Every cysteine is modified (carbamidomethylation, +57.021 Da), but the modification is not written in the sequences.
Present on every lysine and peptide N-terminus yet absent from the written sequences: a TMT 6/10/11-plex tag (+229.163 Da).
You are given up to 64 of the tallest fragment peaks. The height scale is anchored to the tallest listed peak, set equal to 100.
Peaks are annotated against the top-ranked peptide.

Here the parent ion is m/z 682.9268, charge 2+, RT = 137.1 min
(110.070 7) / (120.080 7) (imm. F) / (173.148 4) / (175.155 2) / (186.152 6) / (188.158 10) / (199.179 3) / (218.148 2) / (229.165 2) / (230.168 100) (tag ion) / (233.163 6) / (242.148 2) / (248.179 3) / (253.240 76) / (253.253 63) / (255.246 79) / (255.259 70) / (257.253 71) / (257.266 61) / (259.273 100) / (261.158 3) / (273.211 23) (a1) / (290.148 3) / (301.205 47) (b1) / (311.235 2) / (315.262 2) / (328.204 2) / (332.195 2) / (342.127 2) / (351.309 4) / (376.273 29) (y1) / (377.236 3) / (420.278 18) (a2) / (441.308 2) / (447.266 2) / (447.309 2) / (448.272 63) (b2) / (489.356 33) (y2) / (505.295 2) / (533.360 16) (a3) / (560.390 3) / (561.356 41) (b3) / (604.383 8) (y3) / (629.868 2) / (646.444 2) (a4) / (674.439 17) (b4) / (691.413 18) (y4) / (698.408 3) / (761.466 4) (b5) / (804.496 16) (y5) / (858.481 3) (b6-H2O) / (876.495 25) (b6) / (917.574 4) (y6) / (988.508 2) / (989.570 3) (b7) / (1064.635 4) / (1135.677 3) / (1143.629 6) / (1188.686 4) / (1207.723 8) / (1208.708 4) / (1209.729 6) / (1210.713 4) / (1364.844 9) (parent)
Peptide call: AFIISDIK (prob. 99%)
Error: -6.6 ppm
Intensity explained: 43%
Protein match: Neutral ceramidase (MGAL_10B062732, A0A8B6BSA5)
Species: Mytilus galloprovincialis
Observed mass: 1363.839 Da

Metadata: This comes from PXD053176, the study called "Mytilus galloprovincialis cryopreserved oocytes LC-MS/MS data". The specimen is from Mytilus galloprovincialis. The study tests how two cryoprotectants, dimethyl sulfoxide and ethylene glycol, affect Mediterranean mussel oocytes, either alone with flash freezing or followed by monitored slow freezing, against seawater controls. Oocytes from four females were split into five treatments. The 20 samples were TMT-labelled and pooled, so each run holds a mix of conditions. The sample: material: oocytes; multiplexed conditions: seawater control, DMSO 1.5 M, ethylene glycol 1.5 M, each cryoprotectant with flash freezing or monitored slow freezing; fraction: 7. Cleavage enzyme: trypsin. MS used: LTQ Orbitrap Elite.